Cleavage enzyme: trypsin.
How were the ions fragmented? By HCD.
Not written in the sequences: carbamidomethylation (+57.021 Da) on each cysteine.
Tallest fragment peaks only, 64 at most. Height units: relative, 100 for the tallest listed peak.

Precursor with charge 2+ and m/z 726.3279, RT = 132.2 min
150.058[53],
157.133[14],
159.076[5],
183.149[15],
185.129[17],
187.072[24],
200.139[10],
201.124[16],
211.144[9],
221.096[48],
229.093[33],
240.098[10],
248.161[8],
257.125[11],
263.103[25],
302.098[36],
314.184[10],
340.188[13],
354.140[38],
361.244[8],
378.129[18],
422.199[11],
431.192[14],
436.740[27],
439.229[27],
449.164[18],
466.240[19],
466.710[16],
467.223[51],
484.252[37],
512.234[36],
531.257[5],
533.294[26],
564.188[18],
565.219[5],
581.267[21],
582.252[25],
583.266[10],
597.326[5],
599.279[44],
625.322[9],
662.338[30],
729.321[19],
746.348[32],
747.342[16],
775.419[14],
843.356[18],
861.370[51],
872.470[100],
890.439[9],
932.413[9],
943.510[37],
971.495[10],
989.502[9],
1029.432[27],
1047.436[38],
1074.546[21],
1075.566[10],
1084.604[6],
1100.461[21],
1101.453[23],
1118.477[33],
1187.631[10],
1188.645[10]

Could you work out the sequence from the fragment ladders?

The 2+ precursor ion, m/z 726.3279, has neutral mass 1450.641 Da.

b ions: N-terminus first, starting mass one proton (1.007):
b2 257.125: +256.118 = maybe Q + Q
b4 484.252: +227.127 = perhaps A + R, or L/I + N, or Q + V (order unknown)
b5 599.279: +115.027 = D
b6 746.348: +147.069 = F
b7 861.370: +115.022 = D
b8 932.413: +71.043 = A
b9 1047.436: +115.023 = D
b10 1118.477: +71.041 = A
End of the b ladder to MH+ - H2O: 315.16 = an unassigned stretch

Combined: [256.118][227.127]DFDADA[315.16]. These steps give only the mass of each gap.

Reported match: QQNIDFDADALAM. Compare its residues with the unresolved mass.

256.118 = QQ (calculated 256.117)
227.127 = NI (calculated 227.127)
315.16 = LAM (calculated 315.162)
The whole peptide comes to 1450.640 Da, against 1450.641 measured.

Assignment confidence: 0.99
Labelled peaks: 150.06 -> y1; 157.13 -> int AL-CO; 159.08 -> int DA-CO; 185.13 -> int AL; 187.07 -> int DA; 221.10 -> y2; 240.10 -> b2-NH3; 257.13 -> b2; 263.10 -> int DF; 302.10 -> int DAD; 354.14 -> b3-NH3; 378.13 -> int DFD; 449.16 -> int DFDA; 466.24 -> b4-H2O; 467.22 -> b4-NH3; 484.25 -> b4; 581.27 -> b5-H2O; 582.25 -> b5-NH3; 599.28 -> b5; 729.32 -> b6-NH3; 746.35 -> b6; 843.36 -> b7-H2O; 861.37 -> b7; 932.41 -> b8; 1029.43 -> b9-H2O; 1047.44 -> b9; 1100.46 -> b10-H2O; 1101.45 -> b10-NH3; 1118.48 -> b10